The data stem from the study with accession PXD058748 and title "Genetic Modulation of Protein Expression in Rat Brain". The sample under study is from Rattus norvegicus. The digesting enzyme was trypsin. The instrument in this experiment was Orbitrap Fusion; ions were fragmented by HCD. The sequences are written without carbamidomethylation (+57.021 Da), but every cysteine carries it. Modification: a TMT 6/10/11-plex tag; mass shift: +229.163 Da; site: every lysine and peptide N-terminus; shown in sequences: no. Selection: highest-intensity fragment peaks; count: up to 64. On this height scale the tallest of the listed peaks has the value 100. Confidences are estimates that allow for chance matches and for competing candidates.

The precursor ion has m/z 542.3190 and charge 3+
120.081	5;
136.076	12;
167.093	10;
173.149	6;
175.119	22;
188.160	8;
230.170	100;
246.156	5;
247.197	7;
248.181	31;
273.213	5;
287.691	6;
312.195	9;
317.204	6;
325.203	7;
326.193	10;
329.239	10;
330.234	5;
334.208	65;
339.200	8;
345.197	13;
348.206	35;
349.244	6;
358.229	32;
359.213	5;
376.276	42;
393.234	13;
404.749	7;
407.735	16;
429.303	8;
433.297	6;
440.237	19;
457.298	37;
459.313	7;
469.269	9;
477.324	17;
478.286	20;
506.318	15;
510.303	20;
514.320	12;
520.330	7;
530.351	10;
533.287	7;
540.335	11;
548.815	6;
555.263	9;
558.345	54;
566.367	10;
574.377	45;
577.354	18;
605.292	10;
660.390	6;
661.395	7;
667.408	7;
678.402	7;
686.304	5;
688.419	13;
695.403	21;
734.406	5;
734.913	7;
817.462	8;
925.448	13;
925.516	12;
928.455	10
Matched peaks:
mz,ion
376.276,y1
477.324,y2
574.377,y3
287.691,y3^2+
688.419,y4
817.462,y5
329.239,b1
457.298,b2
558.345,b3
695.403,b4
348.206,b4^2+
404.749,b5^2+
469.269,b6^2+
459.313,y2-H2O
540.335,b3-H2O
339.200,b4-H2O^2+
429.303,a2
530.351,a3
667.408,a4
230.170,whole tag
Suggested sequence: VQTHLENPTK
Estimated confidence: near certain, 99%
PTMs: only the fixed ones; Formula: C66[13C]8H123N17[15N]2O21; Monoisotopic mass: 1623.9350 Da; Precursor error: +0.1 ppm; Protein's organism: Rattus norvegicus; Observed mass: 1623.935 Da